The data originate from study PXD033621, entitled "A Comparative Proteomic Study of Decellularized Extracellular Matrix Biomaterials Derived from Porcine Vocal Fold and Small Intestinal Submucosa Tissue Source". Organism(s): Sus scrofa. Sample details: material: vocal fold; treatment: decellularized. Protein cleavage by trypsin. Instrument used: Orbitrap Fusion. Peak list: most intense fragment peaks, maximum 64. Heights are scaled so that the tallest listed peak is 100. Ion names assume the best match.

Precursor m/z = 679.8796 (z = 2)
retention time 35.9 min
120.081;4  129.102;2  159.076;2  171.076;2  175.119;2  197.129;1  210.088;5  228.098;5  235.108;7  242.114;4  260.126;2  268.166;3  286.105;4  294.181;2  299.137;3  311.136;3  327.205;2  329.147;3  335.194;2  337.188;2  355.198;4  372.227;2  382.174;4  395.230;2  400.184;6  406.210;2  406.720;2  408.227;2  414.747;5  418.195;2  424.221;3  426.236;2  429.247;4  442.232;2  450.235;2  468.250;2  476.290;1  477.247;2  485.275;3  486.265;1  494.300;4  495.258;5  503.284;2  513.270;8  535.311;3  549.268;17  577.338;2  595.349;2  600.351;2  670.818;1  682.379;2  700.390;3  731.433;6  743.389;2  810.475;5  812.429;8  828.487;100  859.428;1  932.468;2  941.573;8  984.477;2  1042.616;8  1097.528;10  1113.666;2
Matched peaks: 828.487 y8 | 941.573 y9 | 1042.616 y10 | 513.270 b6-H2O | 731.433 y7 | 400.184 b5-H2O | 228.098 b3-H2O | 414.747 y8++ | 810.475 y8-H2O | 242.114 internal SAT-H2O | 494.300 internal PPVTV | 299.137 b4-H2O | 535.311 y5 | 335.194 y3 | 260.126 internal SAT | 595.349 internal PPVTVT | 418.195 b5 | 294.181 internal PPV | 159.076 b2 | 129.102 y1-H2O | 395.230 internal PPVT | 1113.666 y11 | 197.129 internal PV
Matches:
1. ASSATLPPVTVTSK 99%
Chemical formula: C59H103N15O21; Calculated monoisotopic mass: 1357.7453 Da; Precursor error: -0.5 ppm; Intensity explained: 58%; Backbone bonds with an ion: 8 of 13; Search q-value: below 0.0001; Order taken from the database: A1-S2, P8-V9, T10-V11, T12-K14